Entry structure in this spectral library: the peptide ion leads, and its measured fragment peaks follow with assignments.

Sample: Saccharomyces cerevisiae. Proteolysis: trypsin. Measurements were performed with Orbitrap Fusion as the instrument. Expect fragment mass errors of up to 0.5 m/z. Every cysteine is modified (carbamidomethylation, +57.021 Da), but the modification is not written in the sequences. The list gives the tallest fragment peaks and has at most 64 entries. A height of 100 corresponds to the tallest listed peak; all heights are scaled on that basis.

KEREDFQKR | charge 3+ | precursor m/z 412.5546
{129.11, 4}
{130.08, 1}
{152.13, 2}
{154.09, 1}
{175.12, 10} (y1)
{176.15, 1}
{178.07, 2}
{207.28, 1}
{210.13, 2}
{213.15, 1}
{235.09, 1}
{240.12, 2}
{241.24, 1}
{255.25, 2}
{263.71, 4}
{272.42, 6} (b4²⁺)
{289.87, 35} (y4²⁺)
{299.08, 5}
{303.25, 6} (y2)
{321.37, 22}
{325.05, 8}
{329.83, 11} (b5²⁺)
{347.30, 9} (y5²⁺)
{394.02, 16}
{395.11, 38}
{401.19, 33}
{403.42, 28} (b6²⁺)
{404.23, 11}
{406.22, 9}
{407.00, 100} (prec-H2O³⁺)
{489.94, 6} (y7²⁺)
{522.97, 6}
{526.24, 4} (b4-NH3)
{531.50, 14} (b8²⁺)
{543.40, 4} (b4)
{545.51, 5} (y8-H2O²⁺)
{554.53, 29} (y8²⁺)
{578.37, 16} (y4)
{579.39, 5} (y4 M+1)
{624.33, 1}
{641.31, 10} (b5-NH3)
{642.31, 4} (b5-NH3 M+1)
{658.36, 6} (b5)
{659.33, 3} (b5 M+1)
{916.51, 2} (b7-NH3)
{933.46, 2} (b7)
Confidence: confident

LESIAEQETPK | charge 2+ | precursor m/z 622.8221
{185.09, 3}
{232.30, 3}
{233.16, 4}
{234.22, 3}
{243.20, 3} (b2)
{246.18, 7}
{260.17, 3}
{270.14, 4}
{279.10, 5}
{291.11, 4}
{312.16, 5} (b3-H2O)
{327.14, 6}
{353.16, 5}
{360.15, 6}
{364.21, 15}
{375.25, 9}
{378.19, 9}
{383.95, 4}
{407.23, 6}
{438.09, 6}
{443.22, 7} (b4)
{466.21, 17}
{474.46, 9} (y4)
{509.09, 28}
{514.19, 30} (b5)
{530.90, 12}
{535.15, 17}
{552.91, 12}
{562.38, 13}
{577.14, 16}
{603.27, 27}
{604.25, 55}
{605.10, 100}
{606.17, 19}
{613.62, 35} (prec-H2O²⁺)
{637.69, 14}
{674.39, 10}
{693.75, 6}
{694.64, 8}
{724.36, 6}
{731.50, 56} (y6)
{732.51, 18} (y6 M+1)
{751.14, 5}
{762.42, 8}
{765.33, 12}
{771.42, 6} (b7)
{787.33, 5}
{802.54, 16} (y7)
{803.50, 10} (y7 M+1)
{843.88, 5}
{861.77, 3}
{866.44, 6}
{867.50, 6}
{870.47, 12}
{871.54, 4}
{931.54, 13}
{932.61, 7}
{999.54, 6}
{1000.59, 4}
{1003.61, 4}
{1060.62, 10}
{1061.67, 5}
{1098.62, 9} (b10)
{1099.66, 5} (b10 M+1)
Confidence: probable

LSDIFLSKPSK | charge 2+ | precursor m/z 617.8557
{190.13, 9}
{201.11, 9} (b2)
{261.18, 10}
{298.17, 18} (b3-H2O)
{313.24, 4} (y3-H2O)
{316.21, 40} (b3)
{317.16, 5}
{319.22, 6}
{331.21, 30} (y3)
{332.14, 10}
{385.14, 4}
{401.28, 27} (a4)
{403.10, 6}
{403.87, 7} (y7²⁺)
{418.27, 9}
{429.28, 13} (b4)
{432.18, 6}
{459.32, 19} (y4)
{460.39, 12}
{463.23, 10}
{490.30, 9}
{518.02, 30} (y9²⁺)
{519.34, 9}
{531.38, 15}
{546.36, 50} (y5)
{548.35, 13} (a5)
{561.44, 26} (y10²⁺)
{576.36, 24} (b5)
{599.27, 17}
{600.13, 36}
{601.06, 14}
{608.71, 43} (prec-H2O²⁺)
{609.48, 24}
{644.20, 14}
{659.45, 56} (y6)
{660.46, 17} (y6 M+1)
{689.44, 10} (b6)
{703.45, 6}
{717.42, 7}
{745.27, 9}
{758.40, 5} (b7-H2O)
{776.48, 6} (b7)
{788.31, 5}
{803.40, 4}
{806.52, 100} (y7)
{807.56, 34} (y7 M+1)
{808.60, 4}
{832.48, 7}
{833.51, 4}
{903.39, 7}
{904.52, 10} (b8)
{905.49, 4} (b8 M+1)
{919.63, 22} (y8)
{920.62, 9} (y8 M+1)
{974.41, 6}
{975.47, 4}
{995.56, 5}
{1034.67, 12} (y9)
{1035.59, 6} (y9 M+1)
{1045.45, 26}
{1046.47, 12}
{1047.46, 5}
{1088.67, 4} (b10)
{1106.69, 4}
Confidence: confident

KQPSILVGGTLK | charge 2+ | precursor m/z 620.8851
{203.22, 2}
{205.07, 2}
{222.12, 6}
{231.11, 5}
{239.19, 15} (b2-H2O)
{240.15, 12}
{248.14, 2}
{257.19, 8} (b2)
{302.16, 2}
{310.22, 6}
{360.18, 2}
{376.27, 2}
{381.19, 2}
{391.29, 2}
{409.27, 6}
{418.35, 2} (y4)
{421.13, 2}
{431.26, 3}
{439.14, 2}
{475.29, 14} (y5)
{476.23, 2} (y5 M+1)
{492.88, 4} (y10²⁺)
{500.25, 3}
{507.04, 8}
{522.34, 9}
{523.27, 4}
{539.34, 7}
{548.08, 30} (b11²⁺ or y11-H2O²⁺)
{574.43, 9} (y6)
{602.23, 8}
{603.14, 29}
{603.99, 15}
{611.61, 11}
{612.52, 17}
{661.28, 2}
{662.37, 2}
{675.43, 3}
{686.37, 2}
{687.50, 9} (y7)
{688.55, 3} (y7 M+1)
{725.42, 4}
{766.58, 1} (b7)
{800.62, 2}
{803.40, 2}
{804.47, 6}
{812.44, 10}
{822.69, 4}
{823.55, 3} (b8)
{862.41, 2}
{887.61, 3} (y9)
{933.56, 16}
{941.53, 4}
{966.71, 3} (y10-H2O)
{973.56, 2}
{984.69, 100} (y10)
{985.69, 50} (y10 M+1)
{986.72, 4}
{995.49, 2}
{1012.52, 17}
{1094.69, 2}
{1095.71, 4} (y11-NH3)
{1096.63, 7}
{1112.72, 11} (y11)
{1113.76, 6} (y11 M+1)
Confidence: confident

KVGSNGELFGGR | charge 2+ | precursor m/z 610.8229
{207.00, 1}
{210.29, 1}
{211.09, 2}
{218.00, 1}
{221.09, 5}
{222.05, 3}
{223.03, 2}
{267.04, 8} (b3-H2O)
{267.94, 8}
{268.96, 4}
{281.08, 4}
{282.02, 5}
{289.18, 5} (y3)
{333.14, 2}
{354.10, 1}
{355.00, 52}
{356.04, 77}
{357.10, 24}
{359.20, 3}
{371.12, 4}
{372.09, 3}
{404.26, 2}
{431.16, 2}
{436.23, 6} (y4)
{464.29, 5}
{469.12, 3}
{488.51, 3}
{492.29, 4}
{493.30, 6}
{497.20, 7} (y10²⁺)
{549.39, 13} (y5)
{558.96, 65}
{562.92, 47}
{576.34, 13}
{593.17, 100}
{594.12, 48}
{602.17, 17}
{602.90, 14}
{629.11, 3}
{672.36, 2} (b7)
{715.52, 9}
{735.35, 7} (y7)
{736.45, 2} (y7 M+1)
{751.07, 6}
{785.40, 2} (b8)
{786.50, 8}
{787.54, 1}
{849.45, 5} (y8)
{850.43, 1} (y8 M+1)
{851.34, 1}
{932.53, 2} (b9)
{933.54, 2}
{936.52, 2}
{976.54, 1}
{989.57, 1}
{993.52, 30} (y10)
{994.51, 15} (y10 M+1)
{995.49, 3}
{1003.48, 6}
{1075.61, 2} (y11-NH3)
{1092.51, 18} (y11)
{1093.58, 12} (y11 M+1)
{1094.52, 2}
{1102.60, 1}
Confidence: confident